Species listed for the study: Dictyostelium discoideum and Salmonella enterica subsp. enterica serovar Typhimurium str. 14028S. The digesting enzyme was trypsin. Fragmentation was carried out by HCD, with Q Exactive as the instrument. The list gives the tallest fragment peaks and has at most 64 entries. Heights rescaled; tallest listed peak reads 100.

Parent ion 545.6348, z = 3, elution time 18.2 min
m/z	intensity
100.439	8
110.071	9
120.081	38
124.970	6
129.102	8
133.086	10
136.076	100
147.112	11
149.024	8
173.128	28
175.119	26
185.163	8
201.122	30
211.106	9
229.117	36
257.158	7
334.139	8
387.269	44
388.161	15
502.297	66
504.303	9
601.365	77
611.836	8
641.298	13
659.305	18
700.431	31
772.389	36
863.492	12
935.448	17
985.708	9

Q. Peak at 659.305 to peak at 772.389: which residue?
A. The two peaks differ by 113.084; this matches leucine or isoleucine (L/I), residue mass 113.084.

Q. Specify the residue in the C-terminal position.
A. It is arginine (R).

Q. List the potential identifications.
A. SYHISALYVVDLVR
Est. probability: 0.99

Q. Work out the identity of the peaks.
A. imm(H) (110.071) | imm(Y) (136.076) | internal-IS-CO (173.128) | y1+ (175.119) | internal-IS (201.122) | internal-DL (229.117) | y2-NH3+ (257.158) | y3+ (387.269) | b3+ (388.161) | y4+ (502.297) | y5+ (601.365) | b6-H2O+ (641.298) | b6+ (659.305) | y6+ (700.431) | b7+ (772.389) | y7+ (863.492) | b8+ (935.448)

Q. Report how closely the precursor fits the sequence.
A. theoretical_mz=545.6349; error=-0.1 ppm.

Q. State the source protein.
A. Probable UDP-glucose:glycoprotein glucosyltransferase A (ggtA, Q8T191, Dictyostelium discoideum), residues 1524 to 1537.